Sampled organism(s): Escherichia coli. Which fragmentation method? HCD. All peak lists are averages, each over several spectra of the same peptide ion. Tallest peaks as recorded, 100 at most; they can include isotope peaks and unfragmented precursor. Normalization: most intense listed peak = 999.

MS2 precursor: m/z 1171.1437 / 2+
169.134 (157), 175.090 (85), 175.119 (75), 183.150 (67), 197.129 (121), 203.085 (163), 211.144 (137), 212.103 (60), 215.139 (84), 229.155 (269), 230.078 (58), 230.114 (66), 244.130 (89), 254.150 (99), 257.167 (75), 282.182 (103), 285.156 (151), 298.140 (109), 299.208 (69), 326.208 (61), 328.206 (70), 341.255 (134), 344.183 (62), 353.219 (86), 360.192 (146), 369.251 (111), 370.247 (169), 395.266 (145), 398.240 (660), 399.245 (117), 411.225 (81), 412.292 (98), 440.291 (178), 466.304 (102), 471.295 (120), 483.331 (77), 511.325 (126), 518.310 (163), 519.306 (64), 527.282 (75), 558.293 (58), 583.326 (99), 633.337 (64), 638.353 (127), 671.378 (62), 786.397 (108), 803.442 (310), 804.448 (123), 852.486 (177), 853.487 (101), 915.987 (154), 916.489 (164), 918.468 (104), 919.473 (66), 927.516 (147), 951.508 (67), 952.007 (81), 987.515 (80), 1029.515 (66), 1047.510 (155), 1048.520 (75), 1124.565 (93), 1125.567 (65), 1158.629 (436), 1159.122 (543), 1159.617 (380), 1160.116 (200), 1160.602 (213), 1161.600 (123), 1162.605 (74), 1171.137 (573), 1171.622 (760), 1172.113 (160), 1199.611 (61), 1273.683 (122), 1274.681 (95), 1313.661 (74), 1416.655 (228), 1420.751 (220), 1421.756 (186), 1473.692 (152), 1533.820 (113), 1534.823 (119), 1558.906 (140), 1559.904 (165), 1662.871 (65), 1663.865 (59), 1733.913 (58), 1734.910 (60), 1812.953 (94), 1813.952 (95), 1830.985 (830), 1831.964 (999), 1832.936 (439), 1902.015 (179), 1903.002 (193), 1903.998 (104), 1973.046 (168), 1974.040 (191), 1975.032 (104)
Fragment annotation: 518.31: y4 | 633.34: y5 +D | 803.44: y7 +GI | 918.47: y8 +D | 1047.51: y9 +E | 1160.60: y10 +L | 1273.68: y11 +L | 1420.75: y12 +F | 1533.82: y13 +I | 1662.87: y14 +E | 1733.91: y15 +A | 1830.99: y16 +P | 915.99: y16++ | 1902.02: y17 +A | 951.51: y17++ | 1973.05: y18 +A | 369.25: b4 | 440.29: b5 +A | 511.33: b6 +A | 1812.95: y16-H2O | 341.26: a4 | 412.29: a5 | 483.33: a6 | 1171.14: p++ | 298.14: internal PAE | 353.22: internal IAAP | 411.23: internal PAEI | 558.29: internal PAEIF | 671.38: internal PAEIFL | 519.31: y4 iso1 | 804.45: y7 iso1 | 916.49: y16++ iso1 | 919.47: y8 iso1 | 952.01: y17++ iso1 | 1048.52: y9 iso1 | 1161.60: y10 iso1 | 1162.61: y10 iso2 | 1171.62: p++ iso1 | 1172.11: p++ iso2 | 1274.68: y11 iso1 | 1421.76: y12 iso1 | 1534.82: y13 iso1 | 1663.87: y14 iso1 | 1734.91: y15 iso1 | 1813.95: y16-H2O iso1 | 1831.96: y16 iso1 | 1903.00: y17 iso1 | 1904.00: y17 iso2 | 1974.04: y18 iso1 | 1975.03: y18 iso2
Best candidate: LAAIAAPAEIFLLEDGIDGWKK
ID confidence: 0.99
Mods: none
Formula: C110H173N25O31
Calculated monoisotopic mass: 2340.2729 Da
Intensity explained: 53%
Species: Escherichia coli
Order taken from the database: L1-I4, G16-I17, G19-K22